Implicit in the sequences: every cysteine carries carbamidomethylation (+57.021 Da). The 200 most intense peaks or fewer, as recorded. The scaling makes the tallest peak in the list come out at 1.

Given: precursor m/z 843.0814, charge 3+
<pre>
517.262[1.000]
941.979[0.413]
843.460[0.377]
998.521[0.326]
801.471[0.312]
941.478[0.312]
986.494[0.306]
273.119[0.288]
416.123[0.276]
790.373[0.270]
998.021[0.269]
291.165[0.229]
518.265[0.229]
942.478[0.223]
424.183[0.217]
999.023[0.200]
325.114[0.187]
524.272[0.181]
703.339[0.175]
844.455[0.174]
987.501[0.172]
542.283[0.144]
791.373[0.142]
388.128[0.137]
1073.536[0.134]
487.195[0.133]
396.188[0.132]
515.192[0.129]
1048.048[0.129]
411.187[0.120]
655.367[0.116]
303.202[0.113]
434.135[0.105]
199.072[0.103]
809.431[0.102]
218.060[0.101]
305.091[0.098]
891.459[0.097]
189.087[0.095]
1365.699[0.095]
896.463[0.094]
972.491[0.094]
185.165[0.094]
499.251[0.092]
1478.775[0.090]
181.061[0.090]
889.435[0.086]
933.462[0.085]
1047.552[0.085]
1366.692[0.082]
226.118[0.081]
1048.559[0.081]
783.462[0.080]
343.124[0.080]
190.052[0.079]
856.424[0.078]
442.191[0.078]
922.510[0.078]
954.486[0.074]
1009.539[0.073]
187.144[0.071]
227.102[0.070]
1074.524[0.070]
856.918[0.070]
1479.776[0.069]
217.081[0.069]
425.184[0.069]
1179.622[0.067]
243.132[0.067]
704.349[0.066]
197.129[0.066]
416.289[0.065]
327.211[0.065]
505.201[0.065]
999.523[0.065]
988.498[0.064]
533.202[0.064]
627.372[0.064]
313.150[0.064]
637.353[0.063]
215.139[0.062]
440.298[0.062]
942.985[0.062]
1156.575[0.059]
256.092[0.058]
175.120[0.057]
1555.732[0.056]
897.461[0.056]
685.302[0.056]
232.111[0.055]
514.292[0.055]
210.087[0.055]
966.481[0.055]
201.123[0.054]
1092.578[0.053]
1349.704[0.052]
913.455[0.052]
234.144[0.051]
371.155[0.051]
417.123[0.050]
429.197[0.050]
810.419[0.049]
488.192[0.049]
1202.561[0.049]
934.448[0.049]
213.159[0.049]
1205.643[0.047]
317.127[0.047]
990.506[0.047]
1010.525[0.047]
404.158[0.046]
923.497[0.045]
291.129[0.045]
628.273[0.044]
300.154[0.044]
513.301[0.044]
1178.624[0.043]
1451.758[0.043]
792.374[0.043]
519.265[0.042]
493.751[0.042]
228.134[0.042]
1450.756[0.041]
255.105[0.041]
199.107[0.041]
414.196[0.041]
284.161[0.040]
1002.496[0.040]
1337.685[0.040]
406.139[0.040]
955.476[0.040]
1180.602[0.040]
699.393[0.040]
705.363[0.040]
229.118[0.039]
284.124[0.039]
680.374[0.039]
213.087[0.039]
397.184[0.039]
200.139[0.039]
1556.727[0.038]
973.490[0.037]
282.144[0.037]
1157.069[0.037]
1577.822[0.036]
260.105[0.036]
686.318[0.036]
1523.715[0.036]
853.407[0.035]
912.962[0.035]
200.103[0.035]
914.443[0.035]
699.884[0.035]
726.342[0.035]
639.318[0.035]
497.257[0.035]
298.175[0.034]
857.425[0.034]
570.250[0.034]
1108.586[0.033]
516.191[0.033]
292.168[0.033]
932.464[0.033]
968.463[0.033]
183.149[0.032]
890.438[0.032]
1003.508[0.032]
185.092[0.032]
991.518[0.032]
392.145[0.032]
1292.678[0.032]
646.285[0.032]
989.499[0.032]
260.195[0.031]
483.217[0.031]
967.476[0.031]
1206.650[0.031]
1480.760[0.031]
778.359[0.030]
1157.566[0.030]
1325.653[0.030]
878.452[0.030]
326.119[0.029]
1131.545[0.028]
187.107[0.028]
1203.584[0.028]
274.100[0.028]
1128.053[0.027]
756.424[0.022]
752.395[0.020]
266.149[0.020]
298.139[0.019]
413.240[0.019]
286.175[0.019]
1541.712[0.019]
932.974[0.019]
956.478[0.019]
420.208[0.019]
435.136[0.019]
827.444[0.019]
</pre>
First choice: ESGCVLGLRPGAQESPVSWPEGSK
Assignment confidence: confident
Modifications: only the fixed ones
Formula: C108H171N31O37S
Theoretical neutral mass: 2526.2173 Da
Precursor error: +2.0 ppm
Bonds covered: 17 of 23
Source protein: Coiled-coil domain-containing protein 9B (CCDC9B, Q6ZUT6)
Position in protein: 434-457
Species: Homo sapiens
Precursor neutral mass: 2526.222 Da
Fragment ions: y5 (517.262) | y18²⁺ iso1 (941.979) | y19²⁺ iso1 (998.521) | y18²⁺ (941.478) | y9 (986.494) | b4-H2O (416.123) | y7 (790.373) | y19²⁺ (998.021) | y3 (291.165) | y5 iso1 (518.265) | y18²⁺ iso2 (942.478) | y19²⁺ iso2 (999.023) | y6 (703.339) | y9 iso1 (987.501) | y7 iso1 (791.373) | y10 (1073.536) | b5-H2O (515.192) | y20²⁺ iso1 (1048.048) | b4 (434.135) | b2-H2O (199.072) | int. GC (218.060) | int. SGC (305.091) | a2 (189.087) | b9 (972.491) | int. VL-CO (185.165) | y5-H2O (499.251) | y8 (889.435) | y20²⁺ (1047.552) | int. PGA (226.118) | y16²⁺ (856.424) | int. QESP (442.191) | b9-H2O (954.486) | int. PE (227.102) | y16²⁺ iso1 (856.918) | b2 (217.081) | y6 iso1 (704.349) | int. PV (197.129) | int. GLR (327.211) | y19²⁺ iso3 (999.523) | y9 iso2 (988.498) | b5 (533.202) | int. LGLR (440.298) | y18²⁺ iso3 (942.985) | b3-H2O (256.092) | y15 (1555.732) | b7-H2O (685.302) | int. CV-CO (232.111) | y2 (234.144) | int. PEGS (371.155) | b4-H2O iso1 (417.123) | y11 (1202.561) | int. VL (213.159) | int. GCV (317.127) | int. SGCV (404.158) | b6-H2O (628.273) | y7 iso2 (792.374) | y5 iso2 (519.265) | y9²⁺ (493.751) | int. PE-CO (199.107) | int. SPV (284.161) | a4 (406.139) | b9-NH3 (955.476) | int. PEG (284.124) | y15 iso1 (1556.727) | b9 iso1 (973.490) | int. CV (260.105) | y6-NH3 (686.318) | b15-H2O (1523.715) | int. AQ (200.103) | y16²⁺ iso2 (857.425) | int. PGAQES (570.250) | b5-H2O iso1 (516.191) | y3 iso1 (292.168) | y18-H2O²⁺ (932.464) | y8 iso1 (890.438) | int. SP (185.092) | b6 (646.285) | y9 iso3 (989.499) | int. PGAQE (483.217) | b13 (1325.653) | int. VS (187.107) | b3 (274.100) | int. SPV-H2O (266.149) | y18-H2O²⁺ iso1 (932.974) | b9-NH3 iso1 (956.478) | y4 (420.208) | b4 iso1 (435.136)

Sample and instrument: The biological source of the sample is Homo sapiens. Sample details: material: cell line; strain: OVKATE. The digest was prepared with trypsin. Spectra were acquired by HCD fragmentation.